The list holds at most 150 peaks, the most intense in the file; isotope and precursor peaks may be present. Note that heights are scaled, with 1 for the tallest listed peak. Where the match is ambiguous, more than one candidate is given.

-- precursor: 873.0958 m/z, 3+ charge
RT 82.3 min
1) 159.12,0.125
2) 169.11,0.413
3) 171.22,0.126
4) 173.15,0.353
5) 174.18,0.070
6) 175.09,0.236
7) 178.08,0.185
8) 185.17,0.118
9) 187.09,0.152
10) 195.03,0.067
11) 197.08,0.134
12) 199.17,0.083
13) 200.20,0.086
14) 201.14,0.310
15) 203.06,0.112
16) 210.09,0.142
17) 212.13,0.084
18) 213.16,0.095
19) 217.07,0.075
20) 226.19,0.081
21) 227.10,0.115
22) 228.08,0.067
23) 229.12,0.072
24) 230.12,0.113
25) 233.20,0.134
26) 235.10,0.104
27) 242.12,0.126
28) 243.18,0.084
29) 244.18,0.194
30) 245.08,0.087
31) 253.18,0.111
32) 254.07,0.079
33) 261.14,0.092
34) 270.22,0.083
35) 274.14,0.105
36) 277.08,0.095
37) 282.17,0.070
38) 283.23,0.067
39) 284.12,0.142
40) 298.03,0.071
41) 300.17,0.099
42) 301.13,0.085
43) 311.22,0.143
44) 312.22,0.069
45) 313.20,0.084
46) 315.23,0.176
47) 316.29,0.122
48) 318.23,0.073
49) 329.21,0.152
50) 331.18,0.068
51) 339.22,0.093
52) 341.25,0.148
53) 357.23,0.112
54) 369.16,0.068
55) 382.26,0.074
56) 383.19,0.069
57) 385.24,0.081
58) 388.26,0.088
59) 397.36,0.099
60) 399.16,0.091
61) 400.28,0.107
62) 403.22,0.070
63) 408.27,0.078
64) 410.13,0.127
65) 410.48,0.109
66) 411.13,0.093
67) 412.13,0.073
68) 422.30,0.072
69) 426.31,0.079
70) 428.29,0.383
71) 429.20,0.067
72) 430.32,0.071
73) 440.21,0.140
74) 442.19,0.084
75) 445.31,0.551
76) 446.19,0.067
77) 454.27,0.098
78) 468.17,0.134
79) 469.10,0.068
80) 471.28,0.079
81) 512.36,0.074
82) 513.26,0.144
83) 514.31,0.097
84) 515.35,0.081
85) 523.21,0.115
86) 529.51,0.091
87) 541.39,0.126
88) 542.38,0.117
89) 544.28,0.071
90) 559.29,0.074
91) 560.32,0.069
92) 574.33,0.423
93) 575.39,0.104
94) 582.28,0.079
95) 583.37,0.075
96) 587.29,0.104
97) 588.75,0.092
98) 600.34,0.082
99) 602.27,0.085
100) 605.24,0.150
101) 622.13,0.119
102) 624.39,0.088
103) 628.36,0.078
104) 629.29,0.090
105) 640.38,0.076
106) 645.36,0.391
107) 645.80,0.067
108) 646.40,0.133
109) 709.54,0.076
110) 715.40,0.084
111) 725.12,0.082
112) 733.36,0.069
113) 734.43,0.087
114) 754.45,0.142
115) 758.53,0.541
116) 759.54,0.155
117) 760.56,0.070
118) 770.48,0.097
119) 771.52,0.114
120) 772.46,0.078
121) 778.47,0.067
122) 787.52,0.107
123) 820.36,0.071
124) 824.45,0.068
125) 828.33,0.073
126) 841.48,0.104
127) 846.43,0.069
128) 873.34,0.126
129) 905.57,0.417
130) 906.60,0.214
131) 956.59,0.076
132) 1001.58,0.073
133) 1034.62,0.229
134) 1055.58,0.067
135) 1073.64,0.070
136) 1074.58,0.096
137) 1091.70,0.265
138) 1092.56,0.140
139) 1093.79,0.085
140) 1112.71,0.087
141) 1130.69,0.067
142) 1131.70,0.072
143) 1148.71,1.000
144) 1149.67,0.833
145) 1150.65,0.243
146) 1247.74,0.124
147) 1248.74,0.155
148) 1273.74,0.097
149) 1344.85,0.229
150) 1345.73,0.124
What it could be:
1) SLVGAIQTADDSDPVGGEFLAEGGGVR (99%)
PTMs: none; Molecular formula: C111H177N31O42; Theoretical neutral mass: 2616.2667 Da; Matched intensity: 43%; Backbone bonds with an ion: 22 of 26; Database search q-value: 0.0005; Peptide ends: one end was not made by the enzyme
Annotation:
y1 175.09
y2 274.14
y3 331.18
y4 388.26
y5 445.31
y6 574.33
y7 645.36
y8 758.53
y9 905.57
y10 1034.62
y11 1091.70
y12 1148.71
y13 1247.74
y13++ 624.39
y14 1344.85
b2 201.14
b3 300.17
b4 357.23
b5 428.29
b6 541.39
b8 770.48
b9 841.48
b10 956.59
b13 1273.74
y11-H2O 1073.64
y11-NH3 1074.58
b3-H2O 282.17
b4-H2O 339.22
a2 173.15
a5 400.28
b5 isotope 429.20
y5 isotope 446.19
y6 isotope 575.39
y8 isotope 759.54
y9 isotope 906.60
y11 isotope 1092.56
y12 isotope 1149.67
y14 isotope 1345.73

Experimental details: Peptides were produced with trypsin as the protease. Fragmentation used: HCD. Fragments were measured at unit resolution, so match them within 0.5 m/z.